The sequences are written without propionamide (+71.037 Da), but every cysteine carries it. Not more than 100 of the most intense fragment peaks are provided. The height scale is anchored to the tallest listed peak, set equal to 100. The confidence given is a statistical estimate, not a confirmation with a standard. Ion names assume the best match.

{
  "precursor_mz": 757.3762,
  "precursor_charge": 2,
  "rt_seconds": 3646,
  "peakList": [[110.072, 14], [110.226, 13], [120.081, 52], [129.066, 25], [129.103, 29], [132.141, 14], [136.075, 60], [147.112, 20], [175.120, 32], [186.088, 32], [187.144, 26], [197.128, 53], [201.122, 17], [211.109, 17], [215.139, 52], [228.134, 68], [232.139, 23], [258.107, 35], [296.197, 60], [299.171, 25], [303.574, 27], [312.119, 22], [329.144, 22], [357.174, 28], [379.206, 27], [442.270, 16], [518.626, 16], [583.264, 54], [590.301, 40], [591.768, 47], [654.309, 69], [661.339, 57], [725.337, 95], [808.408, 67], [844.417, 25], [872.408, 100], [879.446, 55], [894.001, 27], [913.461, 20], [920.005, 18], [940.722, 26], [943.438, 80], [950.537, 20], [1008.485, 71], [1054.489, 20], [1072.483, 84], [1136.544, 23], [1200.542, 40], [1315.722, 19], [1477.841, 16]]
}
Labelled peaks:
y1 +R 175.120
y2 +G 232.139
y3 +F 379.206
y5 +GM[Oxidation] 583.264
y6 +A 654.309
y7 +A 725.337
y8 +F 872.408
y9 +A 943.438
y10 +E 1072.483
y11 +Q 1200.542
b2 +LT 215.139
b4 +VQ 442.270
y6-CH4SO 590.301
y7-CH4SO 661.339
y8-CH4SO 808.408
y9-CH4SO 879.446
y10-CH4SO 1008.485
y10-H2O 1054.489
y11-CH4SO 1136.544
y11-H2O^2+ 591.768
b2-H2O 197.128
b3-H2O 296.197
b9-H2O 913.461
a2 187.144
internal AG 129.066
internal TV 201.122
internal VQ 228.134
internal QE 258.107
internal QEA 329.144
internal VQE 357.174
immonium F 120.081
Best candidate: LTVQEAFAAGM[Oxidation]FGR 99%
Modifications: oxidation on M11 | Elemental formula: C67H104N18O20S | Monoisotopic mass: 1512.7395 Da | Cleavages seen: 11 of 13 | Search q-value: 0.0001 | Neutral mass: 1512.738 Da | Residues whose order the peaks leave open: L1-T2, G10-M11

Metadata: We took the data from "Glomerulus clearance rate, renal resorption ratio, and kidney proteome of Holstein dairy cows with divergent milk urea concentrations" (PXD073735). Organism of origin: Bos taurus. The sample: strain: German Holstein; material: kidney cortex and medulla; medium: total mixed ration, 15% crude protein. Digestion protease: trypsin. Measured on Q Exactive HF.